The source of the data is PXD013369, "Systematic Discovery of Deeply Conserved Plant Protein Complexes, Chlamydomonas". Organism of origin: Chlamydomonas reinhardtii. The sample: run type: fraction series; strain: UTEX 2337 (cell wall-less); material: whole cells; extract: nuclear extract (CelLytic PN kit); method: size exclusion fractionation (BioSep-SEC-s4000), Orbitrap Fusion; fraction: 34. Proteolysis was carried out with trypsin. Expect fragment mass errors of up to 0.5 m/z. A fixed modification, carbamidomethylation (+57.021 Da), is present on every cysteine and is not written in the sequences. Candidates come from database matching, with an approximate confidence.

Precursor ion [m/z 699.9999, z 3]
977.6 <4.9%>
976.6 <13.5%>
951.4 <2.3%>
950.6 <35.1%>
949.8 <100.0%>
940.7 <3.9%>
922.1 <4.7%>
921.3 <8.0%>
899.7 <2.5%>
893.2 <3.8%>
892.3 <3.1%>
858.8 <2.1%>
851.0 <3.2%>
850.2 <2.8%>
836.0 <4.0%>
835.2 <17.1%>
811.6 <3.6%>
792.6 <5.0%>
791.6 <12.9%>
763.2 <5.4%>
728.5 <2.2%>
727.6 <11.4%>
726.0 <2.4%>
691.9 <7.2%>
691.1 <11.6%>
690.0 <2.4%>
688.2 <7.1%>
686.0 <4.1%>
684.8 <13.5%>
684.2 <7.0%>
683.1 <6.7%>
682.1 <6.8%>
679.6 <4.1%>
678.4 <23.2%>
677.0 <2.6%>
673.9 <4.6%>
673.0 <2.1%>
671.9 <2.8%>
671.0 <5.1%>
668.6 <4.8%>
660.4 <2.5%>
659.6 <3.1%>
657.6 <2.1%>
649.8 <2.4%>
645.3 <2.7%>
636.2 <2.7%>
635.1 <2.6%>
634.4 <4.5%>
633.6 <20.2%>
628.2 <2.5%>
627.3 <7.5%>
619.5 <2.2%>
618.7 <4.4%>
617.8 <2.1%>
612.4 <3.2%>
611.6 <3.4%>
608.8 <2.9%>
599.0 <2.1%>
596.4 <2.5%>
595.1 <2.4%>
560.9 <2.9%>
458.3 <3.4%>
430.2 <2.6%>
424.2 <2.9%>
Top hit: SLGGDSGAGEAGAGAEAEAPAKPK, 99%
Mods: none; Calculated mass: 2096.9974 Da; Precursor error: -9.3 ppm; Backbone bonds with an ion: 6 of 23; Protein's organism: Chlamydomonas reinhardtii
Matched peaks:
y8	811.6
y16^2	727.6
y18^2	791.6
y19^2	835.2
y22^2	949.8
y22^3	633.6
b5	430.2
b8	645.3
b23^2	976.6